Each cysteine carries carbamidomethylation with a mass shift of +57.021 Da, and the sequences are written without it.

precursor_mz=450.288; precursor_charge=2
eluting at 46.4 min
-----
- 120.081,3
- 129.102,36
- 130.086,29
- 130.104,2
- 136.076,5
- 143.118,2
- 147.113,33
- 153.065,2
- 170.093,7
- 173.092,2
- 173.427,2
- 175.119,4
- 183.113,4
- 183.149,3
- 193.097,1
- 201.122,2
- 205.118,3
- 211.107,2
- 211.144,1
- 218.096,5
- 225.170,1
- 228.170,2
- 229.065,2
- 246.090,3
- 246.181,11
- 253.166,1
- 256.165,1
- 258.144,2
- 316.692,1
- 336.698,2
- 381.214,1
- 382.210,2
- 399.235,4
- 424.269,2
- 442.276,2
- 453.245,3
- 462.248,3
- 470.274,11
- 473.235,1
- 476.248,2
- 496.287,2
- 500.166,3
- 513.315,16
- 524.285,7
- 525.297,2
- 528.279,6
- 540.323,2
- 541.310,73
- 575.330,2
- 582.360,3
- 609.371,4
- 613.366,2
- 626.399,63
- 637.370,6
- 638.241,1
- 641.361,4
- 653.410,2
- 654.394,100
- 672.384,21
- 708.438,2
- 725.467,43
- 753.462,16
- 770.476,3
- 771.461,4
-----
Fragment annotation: {"b_6": 654.394, "b_5": 541.310, "a_6": 626.399, "a_7": 725.467, "y_1-H2O": 129.102, "y_1": 147.113, "y_1-NH3": 130.086, "a_5": 513.315, "b_7": 753.462, "y_2": 246.181, "b_4": 470.274, "b_5-NH3": 524.285, "b_6-NH3": 637.370, "b_3": 399.235, "b_4-NH3": 453.245, "y_2-H2O": 228.170, "a_4": 442.276, "y_1-H2O isotope": 130.104, "b_3-NH3": 382.210, "int. AAL": 256.165, "b_2-NH3": 253.166}
Top candidate: RLEAALVK
ID confidence: 99%
Modifications: none
Monoisotopic mass: 898.5600 Da
Backbone bonds with an ion: 5 of 7
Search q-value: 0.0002
Protein: Serine/arginine repetitive matrix protein 2 (SRRM2, Q9UQ35)
Neutral mass: 898.561 Da
Order not fixed by the main ion series: R1-E3

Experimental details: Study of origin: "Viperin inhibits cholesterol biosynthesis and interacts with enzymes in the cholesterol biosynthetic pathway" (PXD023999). The sample under study is from Homo sapiens. Recorded for this sample: strain: HEK293T; material: cells; genotype: 3x-FLAG-viperin overexpression; treatment: anti-FLAG pull-down; extract: anti-FLAG immunoprecipitation. The protease here was trypsin. Which instrument and fragmentation? Orbitrap Fusion and HCD.